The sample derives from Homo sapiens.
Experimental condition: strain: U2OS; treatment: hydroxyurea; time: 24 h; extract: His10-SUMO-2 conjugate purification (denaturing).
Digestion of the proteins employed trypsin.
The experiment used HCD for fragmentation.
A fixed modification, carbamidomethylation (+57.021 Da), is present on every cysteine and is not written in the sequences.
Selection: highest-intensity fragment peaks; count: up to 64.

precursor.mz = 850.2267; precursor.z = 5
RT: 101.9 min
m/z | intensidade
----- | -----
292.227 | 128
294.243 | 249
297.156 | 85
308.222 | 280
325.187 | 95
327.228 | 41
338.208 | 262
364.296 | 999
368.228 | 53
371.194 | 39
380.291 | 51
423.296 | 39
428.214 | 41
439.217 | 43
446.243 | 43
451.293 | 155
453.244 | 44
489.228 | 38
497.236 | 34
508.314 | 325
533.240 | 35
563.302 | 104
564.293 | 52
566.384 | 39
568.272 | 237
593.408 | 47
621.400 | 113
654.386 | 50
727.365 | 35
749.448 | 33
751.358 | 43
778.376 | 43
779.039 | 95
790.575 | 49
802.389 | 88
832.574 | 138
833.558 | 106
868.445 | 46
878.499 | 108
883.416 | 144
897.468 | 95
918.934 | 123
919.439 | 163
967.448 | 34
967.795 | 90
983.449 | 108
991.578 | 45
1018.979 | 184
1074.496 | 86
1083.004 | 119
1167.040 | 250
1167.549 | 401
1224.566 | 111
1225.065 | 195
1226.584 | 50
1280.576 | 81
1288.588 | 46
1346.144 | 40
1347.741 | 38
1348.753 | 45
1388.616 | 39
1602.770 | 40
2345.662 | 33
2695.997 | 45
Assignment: [Gln->pyro-Glu]-QILLGIQELLNEPNIQDPAQAEAYTIYCQNRVEYEK
Match confidence: 99%
Calculated monoisotopic mass: 4246.0892 Da
Error: +1.9 ppm
Cleavages seen: 21 of 35
Measured neutral mass: 4246.097 Da
Order taken from the database: Q1-L3, L10-E12, P13-I15, P18-A19, Y27-V32, Y34-K36
Fragment annotation: 297.156 [int(PAQ)] | 325.187 [int(PNI)] | 338.208 [b3] | 371.194 [int(IQE)] | 423.296 [a4] | 428.214 [int(GIQE)] | 439.217 [y3] | 451.293 [b4] | 453.244 [int(PNIQ)] | 497.236 [int(PAQAE)] | 508.314 [b5] | 568.272 [y4] | 621.400 [b6] | 749.448 [b7] | 751.358 [y11(2+)] | 778.376 [y19(3+)] | 878.499 [b8] | 883.416 [y13(2+)] | 918.934 [y14(2+)] | 919.439 [y14(2+) iso1] | 967.448 [y24(3+)] | 983.449 [y15(2+)] | 991.578 [b9] | 1018.979 [y16(2+)] | 1074.496 [y17-17(2+)] | 1083.004 [y17(2+)] | 1167.040 [y19(2+)] | 1167.549 [y19(2+) iso1] | 1224.566 [y20(2+)] | 1225.065 [y20(2+) iso1] | 1288.588 [y21(2+)] | 1347.741 [b12] | 1348.753 [b12 iso1] | 1388.616 [y10] | 1602.770 [y12]